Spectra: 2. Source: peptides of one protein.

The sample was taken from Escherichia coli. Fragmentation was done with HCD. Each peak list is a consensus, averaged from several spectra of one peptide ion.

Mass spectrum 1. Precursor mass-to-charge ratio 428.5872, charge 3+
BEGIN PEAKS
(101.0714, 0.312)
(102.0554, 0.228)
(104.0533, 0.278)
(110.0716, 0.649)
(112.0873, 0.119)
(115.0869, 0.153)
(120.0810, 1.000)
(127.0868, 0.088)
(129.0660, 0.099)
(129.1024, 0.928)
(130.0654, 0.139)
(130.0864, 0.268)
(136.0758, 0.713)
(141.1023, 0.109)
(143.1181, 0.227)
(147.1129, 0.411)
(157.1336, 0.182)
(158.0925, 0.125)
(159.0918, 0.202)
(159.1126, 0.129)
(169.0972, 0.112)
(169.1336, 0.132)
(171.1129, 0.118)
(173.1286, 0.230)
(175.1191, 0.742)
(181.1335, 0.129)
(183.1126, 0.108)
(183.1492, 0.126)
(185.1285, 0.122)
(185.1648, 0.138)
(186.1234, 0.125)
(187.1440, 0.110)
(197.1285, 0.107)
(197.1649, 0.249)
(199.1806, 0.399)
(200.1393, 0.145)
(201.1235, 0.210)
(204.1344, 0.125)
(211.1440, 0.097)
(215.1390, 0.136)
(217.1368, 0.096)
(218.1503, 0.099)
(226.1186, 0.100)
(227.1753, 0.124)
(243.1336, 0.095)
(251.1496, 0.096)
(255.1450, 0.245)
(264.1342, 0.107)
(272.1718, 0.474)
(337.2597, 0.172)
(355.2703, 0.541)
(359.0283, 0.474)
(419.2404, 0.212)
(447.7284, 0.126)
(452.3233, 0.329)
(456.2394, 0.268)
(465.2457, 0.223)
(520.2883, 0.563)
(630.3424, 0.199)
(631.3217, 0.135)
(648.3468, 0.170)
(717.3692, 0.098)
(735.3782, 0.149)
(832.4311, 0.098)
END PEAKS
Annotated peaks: 175.1191: y1; 272.1718: y2; 419.2404: y3; 520.2883: y4; 648.3468: y5; 735.3782: y6; 832.4311: y7; 465.2457: y8++; 355.2703: b3; 452.3233: b4; 158.0925: y1-NH3; 255.1450: y2-NH3; 630.3424: y5-H2O; 631.3217: y5-NH3; 717.3692: y6-H2O; 456.2394: y8-H2O++; 337.2597: b3-H2O; 169.1336: b3-H2O++; 218.1503: b4-NH3++; 101.0714: immonium Q; 112.0873: immonium R-NH3; 120.0810: immonium F
Likeliest peptide: KLIPPSQTFPR
Conf.: very strong, 99%

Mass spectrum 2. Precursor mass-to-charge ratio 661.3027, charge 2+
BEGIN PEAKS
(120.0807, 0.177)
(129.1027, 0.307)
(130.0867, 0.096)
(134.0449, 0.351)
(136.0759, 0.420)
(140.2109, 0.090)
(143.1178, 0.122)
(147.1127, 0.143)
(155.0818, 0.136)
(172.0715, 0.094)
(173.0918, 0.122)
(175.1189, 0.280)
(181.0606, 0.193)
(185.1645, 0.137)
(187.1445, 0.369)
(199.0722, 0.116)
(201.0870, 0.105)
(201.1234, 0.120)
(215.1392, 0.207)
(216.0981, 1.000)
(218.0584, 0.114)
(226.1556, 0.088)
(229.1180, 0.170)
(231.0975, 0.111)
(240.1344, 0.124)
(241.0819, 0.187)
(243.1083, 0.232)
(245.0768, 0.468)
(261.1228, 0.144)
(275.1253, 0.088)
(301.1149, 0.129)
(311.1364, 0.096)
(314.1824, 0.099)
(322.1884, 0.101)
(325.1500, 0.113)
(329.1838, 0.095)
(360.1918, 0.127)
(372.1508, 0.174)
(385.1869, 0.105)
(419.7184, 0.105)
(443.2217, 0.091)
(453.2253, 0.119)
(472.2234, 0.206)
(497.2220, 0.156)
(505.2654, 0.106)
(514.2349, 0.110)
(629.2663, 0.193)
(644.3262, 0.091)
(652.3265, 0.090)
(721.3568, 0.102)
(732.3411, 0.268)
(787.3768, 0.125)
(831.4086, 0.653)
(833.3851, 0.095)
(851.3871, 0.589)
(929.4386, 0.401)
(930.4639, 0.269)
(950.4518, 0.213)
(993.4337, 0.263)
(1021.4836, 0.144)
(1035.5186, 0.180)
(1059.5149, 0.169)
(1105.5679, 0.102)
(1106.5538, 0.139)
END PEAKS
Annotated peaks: 134.0449: y1; 226.1556: b2; 472.2234: b4; 732.3411: b6; 831.4086: b7; 1059.5149: b9; 245.0768: y2-H2O; 360.1918: int. PYV; 136.0759: immonium Y
Likeliest peptide: KPMDPYVVEED
Conf.: very strong, 99%

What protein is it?
Transaldolase A (talA, P0A867).

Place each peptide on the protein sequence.
KPMDPYVVEED (189-199), KLIPPSQTFPR (261-271).

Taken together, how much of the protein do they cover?
Out of 316 residues, 22; that is 7%.